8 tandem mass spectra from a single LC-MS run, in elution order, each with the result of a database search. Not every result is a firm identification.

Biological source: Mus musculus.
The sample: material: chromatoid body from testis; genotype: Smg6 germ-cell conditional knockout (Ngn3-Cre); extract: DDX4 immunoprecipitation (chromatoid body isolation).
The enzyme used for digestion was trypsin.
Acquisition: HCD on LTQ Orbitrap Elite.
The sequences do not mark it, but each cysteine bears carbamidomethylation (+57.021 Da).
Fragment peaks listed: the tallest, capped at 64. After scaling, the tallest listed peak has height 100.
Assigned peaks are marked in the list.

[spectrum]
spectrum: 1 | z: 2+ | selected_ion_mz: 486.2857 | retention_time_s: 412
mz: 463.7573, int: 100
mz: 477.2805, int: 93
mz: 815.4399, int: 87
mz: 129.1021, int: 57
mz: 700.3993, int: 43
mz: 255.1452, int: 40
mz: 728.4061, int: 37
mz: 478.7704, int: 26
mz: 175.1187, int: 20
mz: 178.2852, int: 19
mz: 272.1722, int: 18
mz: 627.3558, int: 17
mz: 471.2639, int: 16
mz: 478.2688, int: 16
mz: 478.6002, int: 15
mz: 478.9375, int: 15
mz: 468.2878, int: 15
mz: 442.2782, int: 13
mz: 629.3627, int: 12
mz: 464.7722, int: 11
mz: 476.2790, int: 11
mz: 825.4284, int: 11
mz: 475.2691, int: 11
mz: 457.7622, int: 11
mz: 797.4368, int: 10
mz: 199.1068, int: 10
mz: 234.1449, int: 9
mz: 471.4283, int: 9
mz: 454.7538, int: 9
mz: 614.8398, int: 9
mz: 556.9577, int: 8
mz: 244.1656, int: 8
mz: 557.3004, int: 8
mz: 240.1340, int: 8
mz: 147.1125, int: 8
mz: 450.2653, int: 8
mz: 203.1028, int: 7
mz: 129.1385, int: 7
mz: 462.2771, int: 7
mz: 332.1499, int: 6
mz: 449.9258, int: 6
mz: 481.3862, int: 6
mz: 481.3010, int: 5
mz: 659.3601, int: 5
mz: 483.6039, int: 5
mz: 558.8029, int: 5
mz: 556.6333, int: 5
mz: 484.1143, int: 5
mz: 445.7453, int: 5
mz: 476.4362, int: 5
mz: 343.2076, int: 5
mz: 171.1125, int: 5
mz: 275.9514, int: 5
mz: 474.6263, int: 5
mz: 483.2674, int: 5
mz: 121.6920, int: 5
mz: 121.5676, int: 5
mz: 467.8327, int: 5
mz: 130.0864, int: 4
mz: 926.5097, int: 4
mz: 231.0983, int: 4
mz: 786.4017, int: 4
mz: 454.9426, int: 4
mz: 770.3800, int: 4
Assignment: no reliable match

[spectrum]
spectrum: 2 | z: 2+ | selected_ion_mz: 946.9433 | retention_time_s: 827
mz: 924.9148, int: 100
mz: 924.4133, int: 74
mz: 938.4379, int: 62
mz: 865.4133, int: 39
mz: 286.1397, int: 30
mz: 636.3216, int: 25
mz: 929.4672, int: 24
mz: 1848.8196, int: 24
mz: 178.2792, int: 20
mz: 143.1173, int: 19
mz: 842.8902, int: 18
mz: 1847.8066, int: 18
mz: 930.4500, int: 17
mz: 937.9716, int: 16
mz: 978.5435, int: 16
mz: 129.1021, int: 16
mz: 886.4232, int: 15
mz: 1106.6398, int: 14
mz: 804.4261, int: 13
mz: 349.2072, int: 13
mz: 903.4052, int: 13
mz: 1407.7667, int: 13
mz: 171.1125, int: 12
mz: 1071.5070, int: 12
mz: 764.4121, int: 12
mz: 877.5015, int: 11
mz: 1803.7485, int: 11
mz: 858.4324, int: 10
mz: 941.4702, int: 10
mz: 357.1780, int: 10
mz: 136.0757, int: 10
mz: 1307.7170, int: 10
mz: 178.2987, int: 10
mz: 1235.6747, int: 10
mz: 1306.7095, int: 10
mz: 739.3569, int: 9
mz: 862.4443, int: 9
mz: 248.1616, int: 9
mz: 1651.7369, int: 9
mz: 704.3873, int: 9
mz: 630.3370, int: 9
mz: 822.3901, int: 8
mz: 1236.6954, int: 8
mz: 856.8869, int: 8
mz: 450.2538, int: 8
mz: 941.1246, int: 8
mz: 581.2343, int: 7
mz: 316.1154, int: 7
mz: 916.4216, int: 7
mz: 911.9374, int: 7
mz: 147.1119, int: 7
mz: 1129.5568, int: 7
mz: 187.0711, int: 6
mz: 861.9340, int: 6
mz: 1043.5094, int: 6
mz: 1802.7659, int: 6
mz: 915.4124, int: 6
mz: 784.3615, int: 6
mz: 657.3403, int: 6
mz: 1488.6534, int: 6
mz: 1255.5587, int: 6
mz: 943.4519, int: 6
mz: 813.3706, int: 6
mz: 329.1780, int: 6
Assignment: unknown

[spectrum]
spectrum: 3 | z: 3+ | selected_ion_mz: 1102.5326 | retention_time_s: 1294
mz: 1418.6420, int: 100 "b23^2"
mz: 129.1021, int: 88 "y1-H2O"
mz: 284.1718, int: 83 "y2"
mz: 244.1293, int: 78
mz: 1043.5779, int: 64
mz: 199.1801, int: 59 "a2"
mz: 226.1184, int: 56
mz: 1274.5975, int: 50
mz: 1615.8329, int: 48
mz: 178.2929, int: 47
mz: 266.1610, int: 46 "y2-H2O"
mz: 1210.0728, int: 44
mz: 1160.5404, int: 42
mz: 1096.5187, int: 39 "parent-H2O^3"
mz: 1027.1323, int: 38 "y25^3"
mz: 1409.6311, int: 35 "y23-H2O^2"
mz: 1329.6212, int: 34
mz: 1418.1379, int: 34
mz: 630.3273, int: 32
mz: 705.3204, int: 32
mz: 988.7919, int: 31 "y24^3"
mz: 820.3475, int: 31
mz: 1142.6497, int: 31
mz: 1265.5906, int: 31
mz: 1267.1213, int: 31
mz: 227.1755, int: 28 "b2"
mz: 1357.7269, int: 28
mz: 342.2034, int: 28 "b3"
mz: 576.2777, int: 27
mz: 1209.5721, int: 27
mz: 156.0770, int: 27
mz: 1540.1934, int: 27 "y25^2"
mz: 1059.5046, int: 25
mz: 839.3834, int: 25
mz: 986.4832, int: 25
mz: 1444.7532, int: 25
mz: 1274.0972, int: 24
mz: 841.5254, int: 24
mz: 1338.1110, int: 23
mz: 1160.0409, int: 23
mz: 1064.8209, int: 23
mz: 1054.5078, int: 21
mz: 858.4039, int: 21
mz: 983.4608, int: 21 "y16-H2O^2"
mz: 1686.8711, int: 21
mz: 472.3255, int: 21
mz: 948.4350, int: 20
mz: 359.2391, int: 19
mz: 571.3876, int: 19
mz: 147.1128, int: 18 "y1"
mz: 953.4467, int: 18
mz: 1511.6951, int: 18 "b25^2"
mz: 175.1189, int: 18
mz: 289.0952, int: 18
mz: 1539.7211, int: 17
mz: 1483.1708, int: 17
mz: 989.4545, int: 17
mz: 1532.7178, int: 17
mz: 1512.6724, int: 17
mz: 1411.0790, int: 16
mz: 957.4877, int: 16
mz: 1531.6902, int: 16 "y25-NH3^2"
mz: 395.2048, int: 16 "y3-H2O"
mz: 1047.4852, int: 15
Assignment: ILDKYGDMRVMMAYELFSMWQNLGEHK [60%]

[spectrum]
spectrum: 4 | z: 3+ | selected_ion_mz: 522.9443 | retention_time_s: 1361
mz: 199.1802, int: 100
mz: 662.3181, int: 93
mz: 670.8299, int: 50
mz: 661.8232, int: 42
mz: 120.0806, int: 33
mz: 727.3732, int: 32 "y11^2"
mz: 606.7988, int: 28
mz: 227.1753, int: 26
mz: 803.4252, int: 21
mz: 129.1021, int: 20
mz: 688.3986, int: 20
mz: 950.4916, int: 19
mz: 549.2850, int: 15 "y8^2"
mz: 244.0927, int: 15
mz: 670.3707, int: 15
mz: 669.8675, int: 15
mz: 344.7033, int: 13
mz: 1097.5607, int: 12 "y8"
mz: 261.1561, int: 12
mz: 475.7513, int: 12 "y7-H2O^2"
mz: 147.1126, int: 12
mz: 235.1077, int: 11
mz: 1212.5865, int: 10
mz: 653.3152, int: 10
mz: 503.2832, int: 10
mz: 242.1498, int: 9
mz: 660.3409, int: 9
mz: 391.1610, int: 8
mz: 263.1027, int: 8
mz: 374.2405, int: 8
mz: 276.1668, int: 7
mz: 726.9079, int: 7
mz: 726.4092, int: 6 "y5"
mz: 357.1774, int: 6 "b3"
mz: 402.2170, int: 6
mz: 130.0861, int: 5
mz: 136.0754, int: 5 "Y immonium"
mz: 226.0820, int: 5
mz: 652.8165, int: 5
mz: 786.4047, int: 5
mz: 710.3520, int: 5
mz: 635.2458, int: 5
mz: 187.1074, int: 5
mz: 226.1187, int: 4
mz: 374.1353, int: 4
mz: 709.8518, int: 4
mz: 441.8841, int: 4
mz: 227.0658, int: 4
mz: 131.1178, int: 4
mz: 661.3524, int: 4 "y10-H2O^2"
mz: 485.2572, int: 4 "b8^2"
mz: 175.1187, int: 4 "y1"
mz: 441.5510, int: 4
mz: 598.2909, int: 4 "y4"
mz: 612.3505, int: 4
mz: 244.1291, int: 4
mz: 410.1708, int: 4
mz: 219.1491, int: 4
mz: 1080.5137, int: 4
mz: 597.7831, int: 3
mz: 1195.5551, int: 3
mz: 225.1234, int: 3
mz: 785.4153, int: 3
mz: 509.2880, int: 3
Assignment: INELEELKLYM[+15.9949]R [25%]

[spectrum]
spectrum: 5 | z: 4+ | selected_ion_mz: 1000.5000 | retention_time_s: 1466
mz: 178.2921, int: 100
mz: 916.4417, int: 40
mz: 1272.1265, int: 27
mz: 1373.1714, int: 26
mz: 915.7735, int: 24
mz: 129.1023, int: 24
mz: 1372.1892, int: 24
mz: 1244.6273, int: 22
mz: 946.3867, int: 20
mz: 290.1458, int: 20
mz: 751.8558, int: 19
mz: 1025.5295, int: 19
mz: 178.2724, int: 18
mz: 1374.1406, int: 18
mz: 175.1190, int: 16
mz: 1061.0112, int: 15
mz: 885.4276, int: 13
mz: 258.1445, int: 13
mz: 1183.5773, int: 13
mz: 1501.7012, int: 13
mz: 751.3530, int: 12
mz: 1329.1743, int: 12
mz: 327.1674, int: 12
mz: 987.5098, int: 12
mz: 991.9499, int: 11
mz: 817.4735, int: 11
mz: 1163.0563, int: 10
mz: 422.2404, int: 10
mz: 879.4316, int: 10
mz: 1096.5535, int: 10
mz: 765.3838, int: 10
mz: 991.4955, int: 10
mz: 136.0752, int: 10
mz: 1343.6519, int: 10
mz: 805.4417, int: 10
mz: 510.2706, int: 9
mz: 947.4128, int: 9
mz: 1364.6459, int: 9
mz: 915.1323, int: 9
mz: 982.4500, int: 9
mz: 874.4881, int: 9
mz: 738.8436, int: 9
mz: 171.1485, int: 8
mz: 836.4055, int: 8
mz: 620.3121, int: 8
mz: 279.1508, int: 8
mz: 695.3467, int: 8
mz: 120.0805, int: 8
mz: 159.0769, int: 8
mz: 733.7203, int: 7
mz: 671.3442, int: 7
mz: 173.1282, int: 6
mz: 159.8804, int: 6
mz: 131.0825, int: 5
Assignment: none found

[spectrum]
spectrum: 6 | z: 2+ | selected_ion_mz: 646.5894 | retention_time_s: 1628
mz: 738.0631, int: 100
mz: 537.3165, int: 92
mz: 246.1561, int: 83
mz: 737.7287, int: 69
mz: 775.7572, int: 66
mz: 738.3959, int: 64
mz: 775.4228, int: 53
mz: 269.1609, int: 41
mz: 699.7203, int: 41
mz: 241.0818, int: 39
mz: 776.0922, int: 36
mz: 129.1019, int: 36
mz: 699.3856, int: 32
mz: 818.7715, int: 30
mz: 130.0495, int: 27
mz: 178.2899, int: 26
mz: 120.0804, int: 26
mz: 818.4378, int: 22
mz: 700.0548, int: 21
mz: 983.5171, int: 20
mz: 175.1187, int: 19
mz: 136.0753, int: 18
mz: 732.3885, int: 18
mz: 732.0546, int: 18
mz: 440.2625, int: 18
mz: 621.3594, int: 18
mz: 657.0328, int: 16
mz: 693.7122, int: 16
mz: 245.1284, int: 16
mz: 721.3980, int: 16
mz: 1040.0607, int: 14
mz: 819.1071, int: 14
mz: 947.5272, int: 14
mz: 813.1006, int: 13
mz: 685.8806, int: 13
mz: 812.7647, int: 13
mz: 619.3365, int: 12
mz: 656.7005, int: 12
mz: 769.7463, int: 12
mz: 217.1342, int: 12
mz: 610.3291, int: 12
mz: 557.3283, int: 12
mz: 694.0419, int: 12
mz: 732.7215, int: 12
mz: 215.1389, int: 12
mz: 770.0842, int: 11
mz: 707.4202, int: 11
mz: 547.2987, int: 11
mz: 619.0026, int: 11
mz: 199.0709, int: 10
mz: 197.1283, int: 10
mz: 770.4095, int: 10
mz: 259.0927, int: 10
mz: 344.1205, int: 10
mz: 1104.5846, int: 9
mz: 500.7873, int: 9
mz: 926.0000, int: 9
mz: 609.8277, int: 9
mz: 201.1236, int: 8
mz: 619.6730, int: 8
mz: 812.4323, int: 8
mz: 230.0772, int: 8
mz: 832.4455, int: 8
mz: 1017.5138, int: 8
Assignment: not identified

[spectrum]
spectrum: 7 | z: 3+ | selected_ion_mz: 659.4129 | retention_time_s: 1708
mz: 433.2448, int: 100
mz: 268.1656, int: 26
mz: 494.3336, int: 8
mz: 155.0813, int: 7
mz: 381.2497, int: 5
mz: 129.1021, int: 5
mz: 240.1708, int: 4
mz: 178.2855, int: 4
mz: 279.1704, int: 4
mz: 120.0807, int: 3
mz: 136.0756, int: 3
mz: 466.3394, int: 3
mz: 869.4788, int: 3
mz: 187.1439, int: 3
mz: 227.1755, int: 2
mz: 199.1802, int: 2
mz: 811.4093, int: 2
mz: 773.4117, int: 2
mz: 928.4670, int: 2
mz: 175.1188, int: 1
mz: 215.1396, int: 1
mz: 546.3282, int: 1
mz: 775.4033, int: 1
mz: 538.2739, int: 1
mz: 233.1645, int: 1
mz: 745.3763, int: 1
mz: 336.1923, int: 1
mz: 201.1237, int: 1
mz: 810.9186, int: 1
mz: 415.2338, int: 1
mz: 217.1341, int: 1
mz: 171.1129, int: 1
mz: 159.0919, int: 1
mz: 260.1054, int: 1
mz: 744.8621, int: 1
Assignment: none found

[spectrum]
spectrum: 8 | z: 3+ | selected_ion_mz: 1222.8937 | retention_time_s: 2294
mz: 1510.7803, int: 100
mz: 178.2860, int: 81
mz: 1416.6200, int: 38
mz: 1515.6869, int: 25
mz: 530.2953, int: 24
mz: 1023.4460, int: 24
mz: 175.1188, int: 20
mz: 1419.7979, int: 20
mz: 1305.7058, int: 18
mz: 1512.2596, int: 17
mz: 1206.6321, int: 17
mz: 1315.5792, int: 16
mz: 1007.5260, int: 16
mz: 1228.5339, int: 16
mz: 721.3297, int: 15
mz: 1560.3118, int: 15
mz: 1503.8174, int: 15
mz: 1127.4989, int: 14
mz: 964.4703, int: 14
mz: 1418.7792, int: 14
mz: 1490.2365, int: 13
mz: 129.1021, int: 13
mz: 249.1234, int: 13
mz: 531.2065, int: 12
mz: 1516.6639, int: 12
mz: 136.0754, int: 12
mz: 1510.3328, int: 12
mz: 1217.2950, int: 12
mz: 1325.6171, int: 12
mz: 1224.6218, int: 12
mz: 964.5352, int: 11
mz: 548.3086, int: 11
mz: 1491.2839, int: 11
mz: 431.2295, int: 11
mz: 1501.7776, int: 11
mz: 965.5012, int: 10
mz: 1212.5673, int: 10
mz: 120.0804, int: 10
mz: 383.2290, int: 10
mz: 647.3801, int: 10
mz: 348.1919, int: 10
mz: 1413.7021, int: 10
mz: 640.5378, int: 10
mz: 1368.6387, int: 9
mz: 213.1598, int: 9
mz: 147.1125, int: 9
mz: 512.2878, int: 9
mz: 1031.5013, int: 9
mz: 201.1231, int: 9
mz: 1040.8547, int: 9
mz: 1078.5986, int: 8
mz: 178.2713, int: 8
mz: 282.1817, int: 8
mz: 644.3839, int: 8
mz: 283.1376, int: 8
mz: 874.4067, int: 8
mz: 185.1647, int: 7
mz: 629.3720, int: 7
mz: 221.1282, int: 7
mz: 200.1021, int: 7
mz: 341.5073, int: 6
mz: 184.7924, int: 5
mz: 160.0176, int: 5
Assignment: unassigned
Part of the spectrum fits: LVTSPCCIVTSTYGWTANMER (2+), giving 175.1188: y1, 213.1598: b2, 721.3297: y6, 1127.4989: y9, 1228.5339: y10, 1315.5792: y11, 1416.6200: y12, 1515.6869: y13